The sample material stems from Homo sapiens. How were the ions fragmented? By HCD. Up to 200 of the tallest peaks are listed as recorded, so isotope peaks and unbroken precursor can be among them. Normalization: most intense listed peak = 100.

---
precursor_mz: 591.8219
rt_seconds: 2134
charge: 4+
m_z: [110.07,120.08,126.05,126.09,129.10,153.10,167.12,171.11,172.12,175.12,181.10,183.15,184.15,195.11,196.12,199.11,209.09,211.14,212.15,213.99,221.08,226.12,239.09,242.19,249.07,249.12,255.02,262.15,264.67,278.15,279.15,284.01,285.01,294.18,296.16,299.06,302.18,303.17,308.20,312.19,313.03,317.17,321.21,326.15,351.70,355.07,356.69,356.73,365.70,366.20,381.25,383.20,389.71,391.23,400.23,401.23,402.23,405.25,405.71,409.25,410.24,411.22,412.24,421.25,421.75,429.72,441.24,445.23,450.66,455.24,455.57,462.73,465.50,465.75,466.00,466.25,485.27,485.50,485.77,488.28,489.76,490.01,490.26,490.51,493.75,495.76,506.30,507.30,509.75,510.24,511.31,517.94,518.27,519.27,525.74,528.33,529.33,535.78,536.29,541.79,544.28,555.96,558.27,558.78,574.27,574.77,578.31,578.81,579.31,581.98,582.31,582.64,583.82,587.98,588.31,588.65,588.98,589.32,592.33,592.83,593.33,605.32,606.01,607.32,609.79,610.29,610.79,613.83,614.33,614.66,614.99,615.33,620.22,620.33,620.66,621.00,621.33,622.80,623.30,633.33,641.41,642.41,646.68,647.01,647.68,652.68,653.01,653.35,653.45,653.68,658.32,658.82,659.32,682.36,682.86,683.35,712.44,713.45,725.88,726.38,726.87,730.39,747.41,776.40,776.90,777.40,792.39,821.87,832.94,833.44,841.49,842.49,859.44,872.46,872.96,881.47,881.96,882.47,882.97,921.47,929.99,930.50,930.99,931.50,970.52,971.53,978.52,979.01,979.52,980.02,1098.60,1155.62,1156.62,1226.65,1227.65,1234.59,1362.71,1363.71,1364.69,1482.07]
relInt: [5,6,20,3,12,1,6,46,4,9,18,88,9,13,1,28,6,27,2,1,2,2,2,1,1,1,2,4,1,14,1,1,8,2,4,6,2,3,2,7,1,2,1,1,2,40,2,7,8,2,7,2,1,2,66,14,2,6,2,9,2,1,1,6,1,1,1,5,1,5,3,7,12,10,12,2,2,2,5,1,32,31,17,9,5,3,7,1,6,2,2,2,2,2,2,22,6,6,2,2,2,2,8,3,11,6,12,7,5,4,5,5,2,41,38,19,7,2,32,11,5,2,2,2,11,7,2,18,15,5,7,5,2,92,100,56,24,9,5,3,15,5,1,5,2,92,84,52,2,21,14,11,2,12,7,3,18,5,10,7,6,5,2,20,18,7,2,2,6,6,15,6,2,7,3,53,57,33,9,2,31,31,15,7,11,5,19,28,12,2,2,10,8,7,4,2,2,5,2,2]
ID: PTPIPPPITSHAGQEEALKPQR
How sure: high, 99%
Mods: none
Chemical formula: C105H170N30O32
Calculated monoisotopic mass: 2363.2597 Da
Mass error: -0.5 ppm
Explained intensity: 77%
Organism: Homo sapiens
Neutral mass: 2363.258 Da
Fragment matches: 110.07 = immonium H; 167.12 = internal PP-28; 171.11 = a2; 172.12 = a2+i; 175.12 = y1; 181.10 = b2-18; 183.15 = internal PI-28; 184.15 = internal PI-28+i; 195.11 = internal PP; 196.12 = internal PP+i; 199.11 = b2; 211.14 = internal PI; 212.15 = internal PI+i; 226.12 = internal PQ; 242.19 = internal LK; 264.67 = y4^2; 278.15 = b3-18; 279.15 = b3-18+i; 294.18 = internal TPI-18; 296.16 = b3; 303.17 = y2; 308.20 = internal PIP; 312.19 = internal TPI; 321.21 = y5^2; 326.15 = internal TSH; 356.73 = y6^2; 381.25 = a4; 383.20 = y3-17; 391.23 = b4-18; 400.23 = y3; 401.23 = y3+i; 402.23 = y3+2i; 405.25 = internal PIPP; 409.25 = b4; 410.24 = b4+i; 412.24 = y7-18^2; 421.25 = y7^2; 421.75 = y7^2+i; 455.24 = y12^3; 455.57 = y12^3+i; 485.77 = y8^2; 488.28 = b5-18; 506.30 = b5; 507.30 = b5+i; 511.31 = y4-17; 517.94 = y14^3; 518.27 = y14^3+i; 528.33 = y4; 529.33 = y4+i; 578.31 = y10^2; 578.81 = y10^2+i; 579.31 = y10^2+2i; 587.98 = y16^3; 588.31 = y16^3+i; 588.65 = y16^3+2i; 588.98 = y16^3+3i; 593.33 = internal PPPITS; 605.32 = y11-17^2; 607.32 = internal PITSHA; 613.83 = y11^2; 614.33 = y11^2+i; 620.33 = y17^3; 620.66 = y17^3+i; 621.00 = y17^3+2i; 621.33 = y17^3+3i; 641.41 = y5; 642.41 = y5+i; 652.68 = y18^3; 653.01 = y18^3+i; 653.35 = y18^3+2i; 653.68 = y18^3+3i; 682.36 = y12^2; 682.86 = y12^2+i; 683.35 = y12^2+2i; 712.44 = y6; 713.45 = y6+i; 725.88 = y13^2; 726.38 = y13^2+i; 726.87 = y13^2+2i; 776.40 = y14^2; 776.90 = y14^2+i; 777.40 = y14^2+2i; 832.94 = y15^2; 833.44 = y15^2+i; 841.49 = y7; 842.49 = y7+i; 872.46 = y16-18^2; 872.96 = y16-18^2+i; 881.47 = y16^2; 881.96 = y16^2+i; 882.47 = y16^2+2i; 882.97 = y16^2+3i; 921.47 = y17-17^2; 929.99 = y17^2; 930.50 = y17^2+i; 930.99 = y17^2+2i; 931.50 = y17^2+3i; 970.52 = y8; 971.53 = y8+i; 978.52 = y18^2; 979.01 = y18^2+i; 979.52 = y18^2+2i; 980.02 = y18^2+3i; 1098.60 = y9; 1155.62 = y10; 1156.62 = y10+i; 1226.65 = y11; 1227.65 = y11+i; 1363.71 = y12